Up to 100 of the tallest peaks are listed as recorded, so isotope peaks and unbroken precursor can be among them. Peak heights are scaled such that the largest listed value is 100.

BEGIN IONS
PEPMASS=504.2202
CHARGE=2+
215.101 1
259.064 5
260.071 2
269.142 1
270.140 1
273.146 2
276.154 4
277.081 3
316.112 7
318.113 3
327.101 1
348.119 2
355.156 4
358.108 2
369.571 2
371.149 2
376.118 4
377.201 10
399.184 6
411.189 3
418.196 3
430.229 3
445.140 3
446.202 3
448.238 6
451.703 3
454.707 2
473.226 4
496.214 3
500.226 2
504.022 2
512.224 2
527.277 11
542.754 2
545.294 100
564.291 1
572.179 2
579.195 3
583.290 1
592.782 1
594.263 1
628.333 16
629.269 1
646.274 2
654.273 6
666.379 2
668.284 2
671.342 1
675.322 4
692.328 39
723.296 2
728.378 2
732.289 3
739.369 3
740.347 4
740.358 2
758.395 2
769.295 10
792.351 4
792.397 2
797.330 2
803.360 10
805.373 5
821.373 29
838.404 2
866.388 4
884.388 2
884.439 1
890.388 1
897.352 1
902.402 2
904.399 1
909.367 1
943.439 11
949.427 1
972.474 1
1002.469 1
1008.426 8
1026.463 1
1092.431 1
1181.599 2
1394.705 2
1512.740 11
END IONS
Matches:
* DAEM(ox)PATEK (confidence 0.99)
PTMs: oxidation on M4; Formula: C40H66N10O18S; Bond coverage: 6 of 8; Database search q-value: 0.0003; Organism: Homo sapiens
Assigned peaks: y(2) at 276.154 | y(3) at 377.201 | y(4) at 448.238 | y(5) at 545.294 | y(5)++ at 273.146 | y(6) at 692.328 | y(7) at 821.373 | y(7)++ at 411.189 | b(3) at 316.112 | b(7) at 732.289 | y(4)-H2O at 430.229 | y(5)-H2O at 527.277 | y(6)-CH4SO at 628.333 | y(7)-H2O at 803.360 | b(4)-H2O at 445.140 | b(7)-CH4SO at 668.284 | b(8)-CH4SO at 797.330 | int(AEM(ox)) at 348.119 | int(PATE) at 399.184

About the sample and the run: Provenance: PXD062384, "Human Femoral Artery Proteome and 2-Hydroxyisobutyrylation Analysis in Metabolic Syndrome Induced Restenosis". The sample was obtained from Homo sapiens. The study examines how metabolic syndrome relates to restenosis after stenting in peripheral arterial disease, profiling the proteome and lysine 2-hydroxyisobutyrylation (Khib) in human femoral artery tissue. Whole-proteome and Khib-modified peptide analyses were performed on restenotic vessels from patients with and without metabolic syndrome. Digest: trypsin. Instrument for these spectra: timsTOF Pro. Peaks come from MaxQuant's processed lists, in which most multiply charged fragments are given as 1+.